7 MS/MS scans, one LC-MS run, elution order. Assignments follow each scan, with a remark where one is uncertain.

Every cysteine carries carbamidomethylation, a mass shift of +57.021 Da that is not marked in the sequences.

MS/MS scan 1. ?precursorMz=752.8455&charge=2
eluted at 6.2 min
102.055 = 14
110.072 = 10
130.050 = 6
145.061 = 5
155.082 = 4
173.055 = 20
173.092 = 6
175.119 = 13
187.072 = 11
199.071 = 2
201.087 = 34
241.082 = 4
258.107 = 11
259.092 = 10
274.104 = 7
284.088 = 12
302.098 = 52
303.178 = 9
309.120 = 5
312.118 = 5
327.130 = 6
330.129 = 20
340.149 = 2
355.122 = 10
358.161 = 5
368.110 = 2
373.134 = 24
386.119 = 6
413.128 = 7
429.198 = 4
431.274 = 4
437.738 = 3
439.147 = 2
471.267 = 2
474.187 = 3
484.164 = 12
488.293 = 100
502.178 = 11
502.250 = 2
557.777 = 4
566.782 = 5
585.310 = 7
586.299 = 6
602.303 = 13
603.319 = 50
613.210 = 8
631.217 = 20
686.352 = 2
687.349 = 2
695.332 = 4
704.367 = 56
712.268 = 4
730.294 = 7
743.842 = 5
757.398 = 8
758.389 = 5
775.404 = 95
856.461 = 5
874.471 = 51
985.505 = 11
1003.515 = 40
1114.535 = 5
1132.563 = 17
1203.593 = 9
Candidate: DGEAEEVATN(deam)GKQR
Reliability: firm
Modifications: deamidation on N10
Order taken from the database: none
Ion assignments: 102.055 imm(E); 145.061 a2; 155.082 int. AT-H2O; 173.055 b2; 173.092 int. AT; 175.119 y1; 187.072 int. GE; 201.087 int. EA; 241.082 int. EE-H2O; 258.107 int. GEA; 259.092 int. EE; 274.104 a3; 284.088 b3-H2O; 302.098 b3; 303.178 y2; 312.118 int. EAE-H2O; 330.129 int. EAE; 340.149 int. EEV-H2O; 355.122 b4-H2O; 358.161 int. EEV; 373.134 b4; 429.198 int. AEEV; 431.274 y3; 437.738 y8²⁺; 471.267 y4-NH3; 484.164 b5-H2O; 488.293 y4; 502.178 b5; 557.777 y10-H2O²⁺; 566.782 y10²⁺; 602.303 y11²⁺; 603.319 y5; 613.210 b6-H2O; 631.217 b6; 686.352 y6-H2O; 695.332 y13²⁺; 704.367 y6; 730.294 b7; 743.842 p-H2O²⁺; 757.398 y7-H2O; 775.404 y7; 856.461 y8-H2O; 874.471 y8; 985.505 y9-H2O; 1003.515 y9; 1132.563 y10; 1203.593 y11

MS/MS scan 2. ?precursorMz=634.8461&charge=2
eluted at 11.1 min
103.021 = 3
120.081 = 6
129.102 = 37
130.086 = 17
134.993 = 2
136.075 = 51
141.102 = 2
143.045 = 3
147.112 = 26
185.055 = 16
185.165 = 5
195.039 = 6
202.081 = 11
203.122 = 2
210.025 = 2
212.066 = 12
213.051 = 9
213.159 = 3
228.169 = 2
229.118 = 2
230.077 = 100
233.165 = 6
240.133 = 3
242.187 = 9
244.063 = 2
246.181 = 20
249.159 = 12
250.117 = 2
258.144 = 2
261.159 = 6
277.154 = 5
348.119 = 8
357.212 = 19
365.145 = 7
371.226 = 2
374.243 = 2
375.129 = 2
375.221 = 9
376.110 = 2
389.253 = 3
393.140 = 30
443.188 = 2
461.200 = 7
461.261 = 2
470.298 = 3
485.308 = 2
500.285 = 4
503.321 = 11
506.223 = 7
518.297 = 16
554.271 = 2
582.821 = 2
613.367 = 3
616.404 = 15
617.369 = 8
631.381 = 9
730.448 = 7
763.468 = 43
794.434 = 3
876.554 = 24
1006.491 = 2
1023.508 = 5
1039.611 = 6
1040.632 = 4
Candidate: DNYLFLKEVK
Reliability: firm
Modifications: none
Order taken from the database: D1-N2
Ion assignments: 120.081 imm(F); 129.102 y1-H2O; 130.086 y1-NH3; 136.075 imm(Y); 147.112 y1; 202.081 a2; 212.066 b2-H2O; 213.051 b2-NH3; 228.169 y2-H2O; 229.118 int. EV; 230.077 b2; 233.165 int. LF-CO; 240.133 int. KE-H2O; 242.187 int. LK; 246.181 y2; 249.159 int. YL-CO; 258.144 int. KE; 261.159 int. LF; 277.154 int. YL; 357.212 y3-H2O; 365.145 a3; 371.226 int. LKE; 374.243 int. LFL; 375.129 b3-H2O; 375.221 y3; 376.110 b3-NH3; 389.253 int. FLK; 393.140 b3; 470.298 int. LKEV; 485.308 y4-H2O; 503.321 y4; 506.223 b4; 518.297 int. FLKE; 616.404 y5; 763.468 y6; 876.554 y7; 1006.491 b8-NH3; 1023.508 b8; 1039.611 y8

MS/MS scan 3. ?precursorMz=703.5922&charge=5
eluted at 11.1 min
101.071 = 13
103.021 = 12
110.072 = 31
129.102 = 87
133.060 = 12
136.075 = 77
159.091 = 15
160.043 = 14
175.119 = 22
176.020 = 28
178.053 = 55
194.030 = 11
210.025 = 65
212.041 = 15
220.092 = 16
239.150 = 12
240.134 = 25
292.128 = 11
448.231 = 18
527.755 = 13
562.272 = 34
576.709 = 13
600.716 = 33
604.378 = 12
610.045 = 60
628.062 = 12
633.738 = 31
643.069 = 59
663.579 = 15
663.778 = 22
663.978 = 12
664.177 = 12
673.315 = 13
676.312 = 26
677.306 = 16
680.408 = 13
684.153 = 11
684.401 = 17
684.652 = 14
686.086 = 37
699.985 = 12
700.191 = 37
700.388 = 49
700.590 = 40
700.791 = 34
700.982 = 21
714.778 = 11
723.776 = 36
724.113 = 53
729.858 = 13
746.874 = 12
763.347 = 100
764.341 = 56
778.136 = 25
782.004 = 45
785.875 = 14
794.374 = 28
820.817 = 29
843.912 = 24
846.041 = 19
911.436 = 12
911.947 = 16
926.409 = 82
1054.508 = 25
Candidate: AELRLLRLKLKVEQHVELYQKYSNNSWR
Reliability: firm
Modifications: none
Order taken from the database: A1-E2, L3-E13, S26-W27
Ion assignments: 101.071 imm(Q); 110.072 imm(H); 136.075 imm(Y); 159.091 imm(W); 175.119 y1; 292.128 int. YQ; 448.231 y3; 527.755 y8²⁺; 562.272 y4; 610.045 b15³⁺; 643.069 b16³⁺; 663.579 y26⁵⁺; 663.778 y26⁵⁺ isotope; 663.978 y26⁵⁺ 2nd isotope; 664.177 y26⁵⁺ 3rd isotope; 673.315 y10²⁺; 676.312 y5; 686.086 b17³⁺; 699.985 p-H2O⁵⁺; 700.191 p-NH3⁵⁺; 700.388 p-NH3⁵⁺ isotope; 700.590 p-NH3⁵⁺ 2nd isotope; 700.791 p-NH3⁵⁺ 3rd isotope; 723.776 b18³⁺; 724.113 b18³⁺ isotope; 729.858 y11²⁺; 763.347 y6; 778.136 b19³⁺; 782.004 b13²⁺; 794.374 y12²⁺; 820.817 b20³⁺; 843.912 y13²⁺; 846.041 b14²⁺; 926.409 y7; 1054.508 y8

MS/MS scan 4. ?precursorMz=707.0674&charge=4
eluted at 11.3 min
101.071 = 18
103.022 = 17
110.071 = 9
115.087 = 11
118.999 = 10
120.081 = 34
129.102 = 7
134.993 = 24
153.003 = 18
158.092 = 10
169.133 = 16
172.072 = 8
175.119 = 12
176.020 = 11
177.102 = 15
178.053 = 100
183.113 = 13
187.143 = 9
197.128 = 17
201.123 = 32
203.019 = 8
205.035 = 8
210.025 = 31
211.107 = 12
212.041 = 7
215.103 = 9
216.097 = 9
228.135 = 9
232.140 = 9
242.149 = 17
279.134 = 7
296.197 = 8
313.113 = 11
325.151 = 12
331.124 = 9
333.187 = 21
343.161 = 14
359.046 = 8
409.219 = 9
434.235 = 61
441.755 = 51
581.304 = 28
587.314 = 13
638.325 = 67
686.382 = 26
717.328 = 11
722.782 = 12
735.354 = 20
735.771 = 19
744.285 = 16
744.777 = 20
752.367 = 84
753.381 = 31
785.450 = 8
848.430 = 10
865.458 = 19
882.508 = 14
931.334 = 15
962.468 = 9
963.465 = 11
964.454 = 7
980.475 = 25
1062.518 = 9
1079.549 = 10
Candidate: LSAHCSCDSRDN(deam)TLQVDINGFTTGR
Reliability: fair
Close rivals: LSAHCSCDSRDNTLQ(deam)VDINGFTTGR (speculative)
Positional isomers that this scan does not fully resolve.
Ion assignments, assuming the first: 101.071 imm(Q); 110.071 imm(H); 120.081 imm(F); 158.092 y1-NH3; 172.072 int. NG; 175.119 y1; 183.113 b2-H2O; 201.123 b2; 215.103 int. VD; 228.135 int. QV; 232.140 y2; 242.149 int. LQ; 333.187 y3; 343.161 int. QVD; 409.219 b4; 434.235 y4; 581.304 y5; 638.325 y6; 744.285 b13-H2O²⁺; 744.777 b13-NH3²⁺; 752.367 y7; 848.430 y8-NH3; 865.458 y8; 931.334 b8; 962.468 y9-H2O; 980.475 y9; 1062.518 y10-NH3; 1079.549 y10

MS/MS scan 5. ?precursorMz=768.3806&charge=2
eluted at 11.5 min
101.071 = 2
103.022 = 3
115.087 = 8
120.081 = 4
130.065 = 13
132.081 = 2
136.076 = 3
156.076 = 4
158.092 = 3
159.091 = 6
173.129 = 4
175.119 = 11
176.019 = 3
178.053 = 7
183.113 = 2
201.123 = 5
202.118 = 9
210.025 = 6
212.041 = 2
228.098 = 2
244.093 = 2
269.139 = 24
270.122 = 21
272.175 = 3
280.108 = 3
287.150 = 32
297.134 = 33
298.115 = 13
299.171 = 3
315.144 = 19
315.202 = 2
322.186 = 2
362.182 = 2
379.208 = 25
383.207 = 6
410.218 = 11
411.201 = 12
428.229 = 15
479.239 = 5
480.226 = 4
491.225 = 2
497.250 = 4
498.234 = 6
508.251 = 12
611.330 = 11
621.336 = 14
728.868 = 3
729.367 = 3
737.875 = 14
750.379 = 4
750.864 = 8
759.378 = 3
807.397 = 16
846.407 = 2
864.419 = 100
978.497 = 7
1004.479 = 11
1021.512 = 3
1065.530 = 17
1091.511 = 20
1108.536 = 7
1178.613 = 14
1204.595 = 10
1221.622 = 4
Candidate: QWLSR(cit)GGEIEGFR
Reliability: firm
Modifications: citrullination on R5
Order taken from the database: Q1-W2
Ion assignments: 101.071 a1; 120.081 imm(F); 158.092 y1-NH3; 159.091 imm(W); 173.129 int. LS-CO; 175.119 y1; 183.113 int. LS-H2O; 201.123 int. LS; 244.093 int. GGE; 287.150 a2; 297.134 b2-H2O; 298.115 b2-NH3; 315.144 b2; 322.186 y2; 362.182 y3-NH3; 379.208 y3; 410.218 b3-H2O; 411.201 b3-NH3; 428.229 b3; 491.225 y4-NH3; 497.250 b4-H2O; 498.234 b4-NH3; 508.251 y4; 621.336 y5; 729.367 b6; 750.379 y6; 759.378 p-H2O²⁺; 807.397 y7; 846.407 y8-H2O; 864.419 y8; 1004.479 y9-NH3; 1021.512 y9; 1091.511 y10-NH3; 1108.536 y10; 1204.595 y11-NH3; 1221.622 y11

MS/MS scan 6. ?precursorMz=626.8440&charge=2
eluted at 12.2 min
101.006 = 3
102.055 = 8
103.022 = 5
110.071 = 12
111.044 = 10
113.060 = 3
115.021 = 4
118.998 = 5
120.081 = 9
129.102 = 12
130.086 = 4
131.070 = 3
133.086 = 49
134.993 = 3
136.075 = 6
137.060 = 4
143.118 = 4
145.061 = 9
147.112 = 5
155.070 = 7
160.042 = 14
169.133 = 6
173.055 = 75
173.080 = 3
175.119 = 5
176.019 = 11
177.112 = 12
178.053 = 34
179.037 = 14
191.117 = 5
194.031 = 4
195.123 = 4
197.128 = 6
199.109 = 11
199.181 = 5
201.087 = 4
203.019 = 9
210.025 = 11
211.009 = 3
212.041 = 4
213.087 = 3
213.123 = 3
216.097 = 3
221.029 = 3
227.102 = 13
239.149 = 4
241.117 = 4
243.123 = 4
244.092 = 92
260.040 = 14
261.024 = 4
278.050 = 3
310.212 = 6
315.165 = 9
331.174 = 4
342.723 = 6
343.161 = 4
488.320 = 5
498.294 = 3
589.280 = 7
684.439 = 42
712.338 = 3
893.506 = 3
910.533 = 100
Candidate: (carb)-EAVPEPVLLSR
Reliability: good
Modifications: carbamylation on the N-terminus
Order taken from the database: P4-E5, P6-V7, L8-S10
Ion assignments: 102.055 imm(E); 145.061 a1; 169.133 int. VP-CO; 173.055 b1; 175.119 y1; 197.128 int. VP; 199.109 int. PE-CO; 216.097 a2; 227.102 int. PE; 244.092 b2; 310.212 int. PVL; 315.165 a3; 342.723 y6²⁺; 343.161 b3; 488.320 y4; 684.439 y6; 893.506 y8-NH3; 910.533 y8

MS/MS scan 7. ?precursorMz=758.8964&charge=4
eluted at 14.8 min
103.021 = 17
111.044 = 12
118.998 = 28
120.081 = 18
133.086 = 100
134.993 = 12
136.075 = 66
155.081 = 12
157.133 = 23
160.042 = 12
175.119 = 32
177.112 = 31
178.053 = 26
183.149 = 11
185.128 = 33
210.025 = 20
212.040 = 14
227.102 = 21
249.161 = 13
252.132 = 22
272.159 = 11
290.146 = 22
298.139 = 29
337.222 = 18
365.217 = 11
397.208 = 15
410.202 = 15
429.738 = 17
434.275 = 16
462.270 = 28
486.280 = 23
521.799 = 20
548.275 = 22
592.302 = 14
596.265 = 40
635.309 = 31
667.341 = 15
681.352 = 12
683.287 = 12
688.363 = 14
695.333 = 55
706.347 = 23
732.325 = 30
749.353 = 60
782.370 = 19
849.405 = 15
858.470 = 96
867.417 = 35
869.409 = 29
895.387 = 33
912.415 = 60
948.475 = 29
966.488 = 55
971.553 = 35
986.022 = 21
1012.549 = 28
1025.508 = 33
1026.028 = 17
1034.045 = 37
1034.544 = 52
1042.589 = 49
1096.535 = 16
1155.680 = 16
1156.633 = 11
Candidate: LASPPSQGEVPPGPLPEAVLALYNSTR(cit)DR
Reliability: good
Modifications: citrullination on R27
Order taken from the database: L1-A2, P4-Q7, G8-E9, P11-L20, T26-R27
Ion assignments: 136.075 imm(Y); 157.133 a2; 175.119 y1; 185.128 b2; 252.132 int. PPG; 272.159 b3; 290.146 y2; 298.139 int. PEA; 365.217 int. PGPL; 397.208 int. PEAV; 410.202 int. PPSQ; 462.270 int. PPGPL; 548.275 y4; 596.265 int. PPSQGE; 635.309 y5; 681.352 b7; 732.325 y6-NH3; 749.353 y6; 849.405 b9-H2O; 867.417 b9; 895.387 y7-NH3; 912.415 y7; 948.475 b10-H2O; 966.488 b10; 1025.508 y8; 1034.045 y19²⁺; 1034.544 y19²⁺ isotope; 1096.535 y9

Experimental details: The sample under study is from Homo sapiens. The sample: material: recombinant latency-associated peptide of TGF-beta1; treatment: PAD2 citrullination. Digest: trypsin. For these spectra the fragmentation method was HCD.